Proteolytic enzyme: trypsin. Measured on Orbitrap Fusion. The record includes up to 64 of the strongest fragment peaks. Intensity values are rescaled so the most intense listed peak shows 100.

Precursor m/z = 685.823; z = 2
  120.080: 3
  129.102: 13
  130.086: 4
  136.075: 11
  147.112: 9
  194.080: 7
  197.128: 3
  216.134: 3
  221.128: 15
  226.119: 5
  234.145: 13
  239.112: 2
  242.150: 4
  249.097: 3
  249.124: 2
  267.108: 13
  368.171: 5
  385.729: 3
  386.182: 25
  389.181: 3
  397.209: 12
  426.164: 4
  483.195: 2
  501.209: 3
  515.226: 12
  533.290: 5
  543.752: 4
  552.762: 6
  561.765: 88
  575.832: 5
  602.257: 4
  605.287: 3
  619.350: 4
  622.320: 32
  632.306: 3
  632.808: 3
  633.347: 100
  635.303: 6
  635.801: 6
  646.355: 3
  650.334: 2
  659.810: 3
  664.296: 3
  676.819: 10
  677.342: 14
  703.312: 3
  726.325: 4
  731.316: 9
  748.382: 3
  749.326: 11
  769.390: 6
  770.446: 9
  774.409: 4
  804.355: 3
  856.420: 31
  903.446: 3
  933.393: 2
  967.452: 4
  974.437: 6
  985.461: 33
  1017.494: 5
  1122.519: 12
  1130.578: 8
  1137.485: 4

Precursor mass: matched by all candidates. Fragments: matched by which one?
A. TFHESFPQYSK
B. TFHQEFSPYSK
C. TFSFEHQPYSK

A, which is TFHESFPQYSK. Matched b and y ions stand at 16 for A, 11 for B and 11 for C.

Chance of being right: 99%
Identified fragments:
y1	147.112
y2	234.145
y3	397.209
y5	622.320
y6	769.390
y7	856.420
y8	985.461
y9	1122.519
y9++	561.765
y10++	635.303
b2	249.124
b3	386.182
b4	515.226
b5	602.257
b6	749.326
b8	974.437
y1-H2O	129.102
y1-NH3	130.086
y2-H2O	216.134
y5-NH3	605.287
y8-H2O	967.452
y9-H2O++	552.762
b3-H2O	368.171
b6-H2O	731.316
a2	221.128
precursor-H2O++	676.819
int(PQ)	226.119
int(HE-CO)	239.112
int(HE-H2O)	249.097
int(HE)	267.108
int(PQY)	389.181
int(FHES)	501.209
imm(F)	120.080
imm(Y)	136.075
y10++ isotope	635.801